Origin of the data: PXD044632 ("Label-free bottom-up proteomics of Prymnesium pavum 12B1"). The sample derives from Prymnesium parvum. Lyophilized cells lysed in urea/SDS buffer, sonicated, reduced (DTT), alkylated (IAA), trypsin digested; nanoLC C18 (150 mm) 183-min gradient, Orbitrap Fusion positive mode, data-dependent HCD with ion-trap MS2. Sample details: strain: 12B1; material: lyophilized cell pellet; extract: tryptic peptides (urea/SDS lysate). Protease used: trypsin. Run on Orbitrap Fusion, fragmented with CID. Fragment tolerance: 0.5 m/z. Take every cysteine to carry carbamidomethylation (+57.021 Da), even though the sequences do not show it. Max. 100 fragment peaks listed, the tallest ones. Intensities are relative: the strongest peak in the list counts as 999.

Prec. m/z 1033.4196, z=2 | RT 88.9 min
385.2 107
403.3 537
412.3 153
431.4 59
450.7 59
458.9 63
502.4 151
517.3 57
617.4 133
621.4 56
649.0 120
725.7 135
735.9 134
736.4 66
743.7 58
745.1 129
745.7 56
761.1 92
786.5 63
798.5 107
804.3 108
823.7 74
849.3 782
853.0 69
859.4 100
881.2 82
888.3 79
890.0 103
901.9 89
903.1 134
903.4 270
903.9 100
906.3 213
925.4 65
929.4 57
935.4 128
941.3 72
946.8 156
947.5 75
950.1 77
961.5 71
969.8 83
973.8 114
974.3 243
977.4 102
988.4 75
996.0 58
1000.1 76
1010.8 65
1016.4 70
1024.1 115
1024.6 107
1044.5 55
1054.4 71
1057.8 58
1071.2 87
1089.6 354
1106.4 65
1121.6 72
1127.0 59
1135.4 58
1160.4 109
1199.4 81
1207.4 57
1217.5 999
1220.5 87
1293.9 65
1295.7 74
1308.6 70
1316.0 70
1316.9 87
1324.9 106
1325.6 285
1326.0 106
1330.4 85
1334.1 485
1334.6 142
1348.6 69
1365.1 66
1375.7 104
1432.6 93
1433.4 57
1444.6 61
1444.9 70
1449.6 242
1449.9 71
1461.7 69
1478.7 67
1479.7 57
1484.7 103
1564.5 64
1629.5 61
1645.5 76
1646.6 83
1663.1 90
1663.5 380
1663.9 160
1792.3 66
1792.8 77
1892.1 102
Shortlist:
#1 [Acetyl]-MMDSDNLGADDNQDVEVR (99%)
Intensity explained: 45% | Cleavages seen: 13 of 17 | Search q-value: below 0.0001 | Protein match: Attractin/MKLN-like beta-propeller domain-containing protein (AB1Y20_010419, A0AB34IQQ6) | Position in protein: 1-18 | Species: Prymnesium parvum | Observed mass: 2064.825 Da
Marked peaks: 385.2 (y3-18), 403.3 (y3), 502.4 (y4), 617.4 (y5), 736.4 (b6), 745.1 (y6), 849.3 (b7), 859.4 (y7), 888.3 (b8-18), 906.3 (b8), 946.8 (y17^2), 974.3 (y8), 977.4 (b9), 1024.6 (parent-18^2), 1089.6 (y9), 1160.4 (y10), 1199.4 (y11-18), 1207.4 (b11), 1217.5 (y11), 1330.4 (y12), 1432.6 (b13-17), 1433.4 (b13-17 isotope), 1444.6 (y13), 1449.6 (b13), 1564.5 (b14), 1645.5 (b15-18), 1663.5 (b15), 1792.8 (b16)